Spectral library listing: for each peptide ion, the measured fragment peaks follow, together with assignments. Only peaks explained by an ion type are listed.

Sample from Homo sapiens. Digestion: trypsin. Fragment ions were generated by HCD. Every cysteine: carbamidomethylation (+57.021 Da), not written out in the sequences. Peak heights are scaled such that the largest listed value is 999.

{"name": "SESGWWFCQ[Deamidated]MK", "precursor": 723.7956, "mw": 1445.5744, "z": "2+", "peaks": [[120.08,463,"immonium F"],[129.10,241,"y1-H2O"],[130.09,104,"y1-NH3"],[147.11,349,"y1"],[159.09,678,"immonium W"],[189.09,759,"a2"],[217.08,784,"b2"],[261.09,84,"int. Q[Deamidated]M"],[278.15,193,"y2"],[304.11,85,"b3"],[331.14,171,"int. SGW"],[519.22,237,"a5"],[529.21,71,"b5-H2O"],[547.22,92,"b5"],[567.23,466,"y4"],[714.29,738,"y5"],[900.38,999,"y6"],[1086.45,169,"y7"],[1143.48,87,"y8"],[1230.51,540,"y9"]]}
Confidence in the match: very strong, 99%